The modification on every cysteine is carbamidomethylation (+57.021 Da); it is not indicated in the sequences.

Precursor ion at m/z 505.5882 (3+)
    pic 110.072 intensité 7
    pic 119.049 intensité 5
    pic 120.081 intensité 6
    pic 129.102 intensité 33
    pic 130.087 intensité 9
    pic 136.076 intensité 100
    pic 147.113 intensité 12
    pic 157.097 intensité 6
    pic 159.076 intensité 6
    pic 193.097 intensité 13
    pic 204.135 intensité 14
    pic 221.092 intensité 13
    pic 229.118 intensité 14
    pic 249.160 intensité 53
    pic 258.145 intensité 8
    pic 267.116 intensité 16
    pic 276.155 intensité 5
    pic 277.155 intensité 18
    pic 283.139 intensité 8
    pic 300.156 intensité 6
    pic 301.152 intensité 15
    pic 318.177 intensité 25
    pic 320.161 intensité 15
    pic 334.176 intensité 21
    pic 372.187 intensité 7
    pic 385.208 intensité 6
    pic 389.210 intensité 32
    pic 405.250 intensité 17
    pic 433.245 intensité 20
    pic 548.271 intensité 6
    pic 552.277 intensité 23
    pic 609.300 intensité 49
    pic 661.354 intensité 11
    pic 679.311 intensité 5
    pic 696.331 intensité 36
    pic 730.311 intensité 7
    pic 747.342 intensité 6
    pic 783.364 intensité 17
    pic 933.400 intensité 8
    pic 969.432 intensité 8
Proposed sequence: IYGVIDASSGYANGK, 99%
PTMs: none; Molecular formula: C67H103N17O23; Explained intensity: 88%; Backbone bonds with an ion: 13 of 14
Matched peaks: 129.102 [y1-H2O], 130.087 [y1-NH3], 136.076 [Y immonium], 147.113 [y1], 157.097 [internal-GV], 159.076 [internal-AS], 193.097 [internal-YG-CO], 204.135 [y2], 221.092 [internal-YG], 229.118 [internal-ID], 249.160 [a2], 277.155 [b2], 300.156 [internal-IDA], 301.152 [y3-NH3], 318.177 [y3], 320.161 [internal-YGV], 334.176 [b3], 372.187 [y4-NH3], 385.208 [internal-GVID], 389.210 [y4], 405.250 [a4], 433.245 [b4], 552.277 [y5], 609.300 [y6], 661.354 [b6], 679.311 [y7-NH3], 696.331 [y7], 783.364 [y8], 969.432 [y10]

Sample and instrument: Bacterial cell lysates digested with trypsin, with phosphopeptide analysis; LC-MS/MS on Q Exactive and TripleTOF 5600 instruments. Conditions of this sample: organism: Helicobacter pylori. Proteolytic enzyme: trypsin.